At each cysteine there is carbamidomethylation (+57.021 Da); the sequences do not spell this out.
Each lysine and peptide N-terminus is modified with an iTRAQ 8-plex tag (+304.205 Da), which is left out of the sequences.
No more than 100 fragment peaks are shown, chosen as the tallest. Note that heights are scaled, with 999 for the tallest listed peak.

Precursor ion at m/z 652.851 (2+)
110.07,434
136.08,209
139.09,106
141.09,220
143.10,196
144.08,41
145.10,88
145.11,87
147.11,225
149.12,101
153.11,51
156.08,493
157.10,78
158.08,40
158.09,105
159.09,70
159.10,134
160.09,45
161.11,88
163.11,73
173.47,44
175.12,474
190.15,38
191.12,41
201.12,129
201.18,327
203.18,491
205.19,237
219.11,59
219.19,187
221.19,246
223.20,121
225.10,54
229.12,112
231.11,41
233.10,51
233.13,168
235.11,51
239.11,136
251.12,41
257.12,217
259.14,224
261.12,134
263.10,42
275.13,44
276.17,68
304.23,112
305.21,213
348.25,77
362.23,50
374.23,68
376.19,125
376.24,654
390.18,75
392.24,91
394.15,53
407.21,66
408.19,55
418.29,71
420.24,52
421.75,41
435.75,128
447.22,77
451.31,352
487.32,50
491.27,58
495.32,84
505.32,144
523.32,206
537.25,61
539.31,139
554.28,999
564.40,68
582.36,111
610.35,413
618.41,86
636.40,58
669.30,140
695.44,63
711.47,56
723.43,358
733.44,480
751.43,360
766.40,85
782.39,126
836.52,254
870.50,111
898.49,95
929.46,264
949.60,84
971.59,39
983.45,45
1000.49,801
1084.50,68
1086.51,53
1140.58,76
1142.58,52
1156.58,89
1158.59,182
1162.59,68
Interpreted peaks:
y_4 554.28
b_1 376.24
y_1 175.12
b_4 751.43
a_4 723.43
y_7 929.46
y_2-NH3 259.14
b_2 523.32
y_5 669.30
y_6 782.39
internal-FID 376.19
a_5 870.50
y_1-NH3 158.09
b_5 898.49
a_2 495.32
a_1 348.25
y_3-NH3 390.18
y_2 276.17
y_3 407.21
y_4-NH3 537.25
b_3 636.40
Best candidate: AFIDFMTR
Reliability: 0.99
Alternatives: none close
Mods: only the fixed ones
Calculated monoisotopic mass: 1303.6901 Da
Explained intensity: 31%
Bonds covered: 7 of 7
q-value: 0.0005
Termini: one end was not made by the enzyme
Order taken from the database: none

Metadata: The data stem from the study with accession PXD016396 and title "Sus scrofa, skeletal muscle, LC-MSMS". The analysed material came from Sus scrofa domesticus. Sample conditions: run type: fraction series; strain: Duroc x Landrace x Large White crossbred; material: longissimus dorsi skeletal muscle; multiplexed diets: control (1.31% lysine), lysine deficiency (0.83% lysine), lysine rescue, pooled reference; fraction: 12. Protease used: trypsin. Run on Orbitrap Fusion, fragmented with HCD.